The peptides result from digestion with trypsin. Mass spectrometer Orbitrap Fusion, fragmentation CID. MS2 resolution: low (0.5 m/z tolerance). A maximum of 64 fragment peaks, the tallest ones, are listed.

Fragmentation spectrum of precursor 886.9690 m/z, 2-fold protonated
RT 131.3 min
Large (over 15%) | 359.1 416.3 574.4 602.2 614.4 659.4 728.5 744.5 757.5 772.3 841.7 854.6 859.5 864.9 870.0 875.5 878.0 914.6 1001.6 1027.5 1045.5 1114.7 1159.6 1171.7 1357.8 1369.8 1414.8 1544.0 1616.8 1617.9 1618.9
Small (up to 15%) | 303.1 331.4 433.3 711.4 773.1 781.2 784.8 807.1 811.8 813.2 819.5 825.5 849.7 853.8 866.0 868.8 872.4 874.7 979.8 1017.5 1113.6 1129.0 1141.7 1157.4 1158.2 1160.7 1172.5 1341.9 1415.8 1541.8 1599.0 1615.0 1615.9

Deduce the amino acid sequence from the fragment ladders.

At charge 2+, a precursor m/z of 886.9690 gives a neutral mass of 1771.923 Da.

For the y series, read from the C-terminus and start from water plus a proton (19.018):
y? 303.1: +284.1 = possibly F + H, or H + M(+15.99), or Q + R (order not shown)
y? 614.4: +311.3 = an unassigned stretch
y? 728.5: +114.1 = N
y? 914.6: +186.1 = W
y? 1001.6: +87.0 = S
y? 1114.7: +113.1 = L/I
y? 1171.7: +57.0 = G
y? 1357.8: +186.1 = W
y? 1414.8: +57.0 = G
Subtracting the last y ion from MH+: 358.1 = E with the terminal +229.16

b ladder from the N-terminus, baseline proton = 1.007:
b1 359.1: +358.1 = E with the terminal +229.16
b2 416.3: +57.2 = G
b3 602.2: +185.9 = W
b4 659.4: +57.2 = G
b5 772.3: +112.9 = L/I
b6 859.5: +87.2 = S
b7 1045.5: +186.0 = W
b8 1159.6: +114.1 = N
b10 1369.8: +210.2 = possibly L/I + P (order not shown)
b12 1541.8: +172.0 = possibly A + T, or D + G (order not shown)
b13 1599.0: +57.2 = G
From the end of the b ladder to the whole peptide (MH+, less water): 155.9 = R

Across the two ladders, b 1369.8 to the complement of y 303.1: 101.0 = T
Across the two ladders, b 1541.8 to the complement of y 303.1: 71.0 = A

Result: [+229.1629]-EGWGLSWN[210.2]TAGR, incomplete where a mass is shown. Leu and Ile weigh the same, so both are written L.

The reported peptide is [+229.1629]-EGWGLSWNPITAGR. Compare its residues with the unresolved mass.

The gap of 210.2 is PI, calculated 210.137.
Calculated mass 1771.921 Da; observed 1771.923 Da.

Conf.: secure, 99%
Annotated peaks:
303.1	y3
331.4	a1
359.1	b1
416.3	b2
574.4	a3
602.2	b3
614.4	y6
659.4	b4
711.4	y7-NH3
728.5	y7
744.5	a5
772.3	b5
859.5	b6
878.0	p-H2O²⁺
914.6	y8
1001.6	y9
1027.5	b7-H2O
1045.5	b7
1114.7	y10
1159.6	b8
1160.7	b8 iso1
1171.7	y11
1172.5	y11 iso1
1357.8	y12
1369.8	b10
1414.8	y13
1415.8	y13 iso1
1541.8	b12
1599.0	b13